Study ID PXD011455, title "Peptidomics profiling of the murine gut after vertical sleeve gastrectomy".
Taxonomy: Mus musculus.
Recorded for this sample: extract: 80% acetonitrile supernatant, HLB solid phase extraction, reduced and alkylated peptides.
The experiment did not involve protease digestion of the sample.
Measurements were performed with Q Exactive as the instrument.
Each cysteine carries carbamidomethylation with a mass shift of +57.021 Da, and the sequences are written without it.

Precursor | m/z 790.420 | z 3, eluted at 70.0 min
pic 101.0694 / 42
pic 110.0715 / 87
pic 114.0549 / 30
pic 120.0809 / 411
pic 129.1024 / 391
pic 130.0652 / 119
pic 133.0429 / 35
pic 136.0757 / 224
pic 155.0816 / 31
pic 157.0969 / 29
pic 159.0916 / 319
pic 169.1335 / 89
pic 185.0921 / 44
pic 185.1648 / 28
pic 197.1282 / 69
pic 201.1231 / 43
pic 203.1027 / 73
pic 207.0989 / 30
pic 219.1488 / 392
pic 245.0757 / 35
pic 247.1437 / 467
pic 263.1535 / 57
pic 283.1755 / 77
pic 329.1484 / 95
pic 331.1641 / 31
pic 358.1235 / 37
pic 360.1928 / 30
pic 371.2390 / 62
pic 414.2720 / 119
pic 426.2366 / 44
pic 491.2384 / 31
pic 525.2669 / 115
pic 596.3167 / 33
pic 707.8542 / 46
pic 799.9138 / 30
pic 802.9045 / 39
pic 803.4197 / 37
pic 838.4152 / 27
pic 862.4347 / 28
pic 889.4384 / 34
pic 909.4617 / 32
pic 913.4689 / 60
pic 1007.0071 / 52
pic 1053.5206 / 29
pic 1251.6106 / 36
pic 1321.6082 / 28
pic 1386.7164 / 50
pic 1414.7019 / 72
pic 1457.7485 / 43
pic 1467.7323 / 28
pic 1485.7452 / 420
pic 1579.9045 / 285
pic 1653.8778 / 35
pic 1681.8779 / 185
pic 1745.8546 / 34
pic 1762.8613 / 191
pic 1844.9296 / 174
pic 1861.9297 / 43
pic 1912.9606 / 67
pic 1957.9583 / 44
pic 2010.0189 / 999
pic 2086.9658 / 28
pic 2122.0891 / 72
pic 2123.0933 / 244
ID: FVIPSLQVAYFQRSHAPVYF
Conf.: almost certain
PTMs: none
Backbone bonds with an ion: 10 of 19
Source protein: Carboxylic ester hydrolase (Ces2g, E9PV38)
Location: 417-436
Protein's organism: Mus musculus
Observed mass: 2368.238 Da
Stretches of unproven order: F1-V2, L6-V8, F11-H15, P17-V18, Y19-F20
Fragment ions:
m/z 2010.0189: y17
m/z 247.1437: b2
m/z 1485.7452: y12
m/z 120.0809: imm F
m/z 219.1488: a2
m/z 2123.0933: y18
m/z 136.0757: imm Y
m/z 525.2669: y4
m/z 329.1484: y2
m/z 169.1335: int(PV-CO)
m/z 110.0715: imm H
m/z 1414.7019: y11
m/z 197.1282: int(PV)
m/z 1912.9606: y16
m/z 913.4689: y15^2+
m/z 707.8542: y11^2+
m/z 185.0921: int(PS)
m/z 426.2366: int(PSLQ)
m/z 201.1231: int(SL)
m/z 101.0694: imm Q
m/z 1251.6106: y10
m/z 596.3167: y5
m/z 360.1928: int(PVY)
m/z 157.0969: int(PS-CO)
m/z 1467.7323: y12-H2O